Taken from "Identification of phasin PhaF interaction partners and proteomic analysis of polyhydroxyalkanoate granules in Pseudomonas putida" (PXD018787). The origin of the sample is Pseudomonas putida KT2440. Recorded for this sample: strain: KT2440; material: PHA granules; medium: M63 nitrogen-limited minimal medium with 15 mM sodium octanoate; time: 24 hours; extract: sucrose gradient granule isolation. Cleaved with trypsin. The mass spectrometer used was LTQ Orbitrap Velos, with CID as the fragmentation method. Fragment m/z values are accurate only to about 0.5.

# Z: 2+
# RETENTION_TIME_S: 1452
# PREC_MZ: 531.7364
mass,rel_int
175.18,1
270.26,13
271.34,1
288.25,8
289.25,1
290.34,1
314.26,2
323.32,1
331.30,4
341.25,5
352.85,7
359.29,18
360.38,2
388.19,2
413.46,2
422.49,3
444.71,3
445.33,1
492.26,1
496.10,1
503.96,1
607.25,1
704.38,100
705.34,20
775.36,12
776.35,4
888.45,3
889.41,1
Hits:
#1 SSLAPDSDDR (confidence 99%)
Elemental formula: C41H67N13O20
Calculated mass: 1061.4625 Da
Mass error: -4.0 ppm
Backbone bonds with an ion: 4 of 9
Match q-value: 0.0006
Protein: Poly(3-hydroxyalkanoate) polymerase 1 (phaA, Q88D25)
Species: Pseudomonas putida
Precursor neutral mass: 1061.458 Da
Stretches of unproven order: P5-D6, S7-R10
Ions assigned: 270.26 is b3-H2O+ | 288.25 is b3+ | 331.30 is a4+ | 341.25 is b4-H2O+ | 352.85 is y6++ | 359.29 is b4+ | 360.38 is b4+ M+1 | 444.71 is y8++ | 492.26 is y4+ | 704.38 is y6+ | 705.34 is y6+ M+1 | 775.36 is y7+ | 776.35 is y7+ M+1